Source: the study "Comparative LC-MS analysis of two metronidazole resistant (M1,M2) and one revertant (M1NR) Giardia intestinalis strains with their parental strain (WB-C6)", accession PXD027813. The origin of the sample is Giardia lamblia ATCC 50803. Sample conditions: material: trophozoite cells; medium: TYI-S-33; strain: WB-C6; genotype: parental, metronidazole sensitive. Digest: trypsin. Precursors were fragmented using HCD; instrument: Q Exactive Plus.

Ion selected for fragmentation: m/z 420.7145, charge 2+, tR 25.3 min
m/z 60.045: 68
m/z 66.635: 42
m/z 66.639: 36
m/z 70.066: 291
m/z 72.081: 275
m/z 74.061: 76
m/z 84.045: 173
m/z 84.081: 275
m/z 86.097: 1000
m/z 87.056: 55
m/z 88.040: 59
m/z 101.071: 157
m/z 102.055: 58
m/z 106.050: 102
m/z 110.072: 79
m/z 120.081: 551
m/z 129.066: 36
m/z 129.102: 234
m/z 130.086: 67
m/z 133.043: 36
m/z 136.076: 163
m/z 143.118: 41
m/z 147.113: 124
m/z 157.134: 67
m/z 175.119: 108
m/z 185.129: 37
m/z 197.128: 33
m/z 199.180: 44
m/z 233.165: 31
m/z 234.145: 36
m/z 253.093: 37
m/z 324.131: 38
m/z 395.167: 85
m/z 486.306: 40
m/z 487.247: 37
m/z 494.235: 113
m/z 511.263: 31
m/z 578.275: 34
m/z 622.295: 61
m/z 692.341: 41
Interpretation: DHAAVQLS, probability 0.85
Modified residues: none
Chemical formula: C35H57N11O13
Calculated mass: 839.4137 Da
Intensity explained: 46%
Cleavages seen: 6 of 7
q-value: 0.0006
Protein: 40S ribosomal protein S21 (GL50803_007082, A8B484)
Protein positions: 35-42
Fragment ions:
m/z 60.045: 68 imm. S
m/z 66.635: 42 ?
m/z 66.639: 36 ?
m/z 70.066: 291 ?
m/z 72.081: 275 imm. V
m/z 74.061: 76 ?
m/z 84.045: 173 imm. Q-NH3
m/z 84.081: 275 ?
m/z 86.097: 1000 imm. L/I
m/z 87.056: 55 ?
m/z 88.040: 59 a1
m/z 101.071: 157 imm. Q
m/z 102.055: 58 ?
m/z 106.050: 102 y1
m/z 110.072: 79 imm. H
m/z 120.081: 551 ?
m/z 129.066: 36 ?
m/z 129.102: 234 ?
m/z 130.086: 67 ?
m/z 133.043: 36 ?
m/z 136.076: 163 ?
m/z 143.118: 41 ?
m/z 147.113: 124 ?
m/z 157.134: 67 ?
m/z 175.119: 108 ?
m/z 185.129: 37 ?
m/z 197.128: 33 ?
m/z 199.180: 44 ?
m/z 233.165: 31 ?
m/z 234.145: 36 ?
m/z 253.093: 37 b2
m/z 324.131: 38 b3
m/z 395.167: 85 b4
m/z 486.306: 40 ?
m/z 487.247: 37 ?
m/z 494.235: 113 b5
m/z 511.263: 31 ?
m/z 578.275: 34 ?
m/z 622.295: 61 b6
m/z 692.341: 41 ?